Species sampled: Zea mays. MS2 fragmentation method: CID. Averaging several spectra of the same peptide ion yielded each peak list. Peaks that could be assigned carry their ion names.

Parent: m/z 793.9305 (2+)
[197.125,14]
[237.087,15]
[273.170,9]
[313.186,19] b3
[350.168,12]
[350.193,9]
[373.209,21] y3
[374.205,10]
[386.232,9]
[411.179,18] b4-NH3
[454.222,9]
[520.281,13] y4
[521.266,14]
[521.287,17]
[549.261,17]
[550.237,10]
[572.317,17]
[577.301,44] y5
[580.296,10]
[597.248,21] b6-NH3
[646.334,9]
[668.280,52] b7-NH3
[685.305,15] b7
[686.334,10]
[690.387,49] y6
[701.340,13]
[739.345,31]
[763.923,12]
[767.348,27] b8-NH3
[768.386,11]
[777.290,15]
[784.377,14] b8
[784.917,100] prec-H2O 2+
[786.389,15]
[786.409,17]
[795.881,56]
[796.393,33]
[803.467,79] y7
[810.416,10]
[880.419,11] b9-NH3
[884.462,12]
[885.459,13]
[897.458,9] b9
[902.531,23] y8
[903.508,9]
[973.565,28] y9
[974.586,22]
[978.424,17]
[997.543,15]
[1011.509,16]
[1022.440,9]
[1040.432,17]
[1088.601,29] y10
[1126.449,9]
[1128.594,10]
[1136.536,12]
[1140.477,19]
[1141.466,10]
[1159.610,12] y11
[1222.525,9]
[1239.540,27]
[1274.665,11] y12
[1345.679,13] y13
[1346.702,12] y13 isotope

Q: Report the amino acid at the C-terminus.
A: R = arginine.

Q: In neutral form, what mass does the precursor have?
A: The calculation (m/z − 1.00728) × 2 returns 1585.846 Da.

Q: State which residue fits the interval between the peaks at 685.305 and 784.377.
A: The two peaks differ by 99.072; this matches valine (V), residue mass 99.068.

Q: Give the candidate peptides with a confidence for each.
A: QLADADAVLLGFPTR (0.99)

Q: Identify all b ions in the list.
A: b3, b7, b8 and b9.

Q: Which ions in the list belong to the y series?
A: y3, y4, y5, y6, y7, y8, y9, y10, y11, y12 and y13.